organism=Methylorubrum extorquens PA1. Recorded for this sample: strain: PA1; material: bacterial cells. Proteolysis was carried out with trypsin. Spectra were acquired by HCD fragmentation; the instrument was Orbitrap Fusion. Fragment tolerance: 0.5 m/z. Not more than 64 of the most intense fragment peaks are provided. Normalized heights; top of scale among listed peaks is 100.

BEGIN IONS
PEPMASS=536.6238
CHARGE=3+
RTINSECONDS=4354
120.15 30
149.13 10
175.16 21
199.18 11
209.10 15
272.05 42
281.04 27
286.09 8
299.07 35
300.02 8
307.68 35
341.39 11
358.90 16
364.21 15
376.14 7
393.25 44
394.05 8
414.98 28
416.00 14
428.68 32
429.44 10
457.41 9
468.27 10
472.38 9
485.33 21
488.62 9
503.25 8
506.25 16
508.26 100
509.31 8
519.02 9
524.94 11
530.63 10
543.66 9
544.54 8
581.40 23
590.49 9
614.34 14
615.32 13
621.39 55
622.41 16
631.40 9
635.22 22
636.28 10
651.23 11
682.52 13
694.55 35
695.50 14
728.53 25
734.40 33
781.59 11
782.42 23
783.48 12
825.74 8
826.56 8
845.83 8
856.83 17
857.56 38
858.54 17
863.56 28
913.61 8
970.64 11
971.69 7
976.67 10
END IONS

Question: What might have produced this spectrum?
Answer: QPPTHALELLDAFR
Estimated confidence: almost certain

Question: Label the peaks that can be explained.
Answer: y4 = 508.26, y5 = 621.39, y3 = 393.25, y6 = 734.40, F immonium = 120.15, y7 = 863.56, y1 = 175.16, b9-H2O(2+) = 485.33, y5+i = 622.41, b7-H2O(2+) = 364.21, b2-NH3 = 209.10, b6-H2O = 614.34, precursor-H2O(3+) = 530.63, y8 = 976.67, y4+i = 509.31, y3-NH3 = 376.14